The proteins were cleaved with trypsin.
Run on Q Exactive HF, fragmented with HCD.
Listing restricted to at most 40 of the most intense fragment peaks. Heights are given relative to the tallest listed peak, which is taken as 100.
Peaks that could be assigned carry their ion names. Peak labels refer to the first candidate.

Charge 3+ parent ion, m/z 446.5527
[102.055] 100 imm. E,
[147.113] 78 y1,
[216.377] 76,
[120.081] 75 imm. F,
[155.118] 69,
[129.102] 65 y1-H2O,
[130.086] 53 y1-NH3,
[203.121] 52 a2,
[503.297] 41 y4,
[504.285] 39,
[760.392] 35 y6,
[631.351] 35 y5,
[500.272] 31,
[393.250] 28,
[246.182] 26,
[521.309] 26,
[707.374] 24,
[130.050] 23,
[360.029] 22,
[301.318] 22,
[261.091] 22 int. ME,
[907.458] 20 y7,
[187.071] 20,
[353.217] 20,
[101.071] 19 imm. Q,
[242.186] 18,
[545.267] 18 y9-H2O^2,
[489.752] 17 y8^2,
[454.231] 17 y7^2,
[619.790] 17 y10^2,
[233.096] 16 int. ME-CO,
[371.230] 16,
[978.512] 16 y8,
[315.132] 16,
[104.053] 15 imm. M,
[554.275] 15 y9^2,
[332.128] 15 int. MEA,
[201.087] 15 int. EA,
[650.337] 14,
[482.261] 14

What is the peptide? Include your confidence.
VMEAFEQAERK - 90%
Probable second peptide in the scan: KLEEEGEQFVK (3+, m/z 445.90): 242.186 b2 | 246.182 y2 | 371.230 b3 | 393.250 y3 | 500.272 b4 | 521.309 y4 | 707.374 y6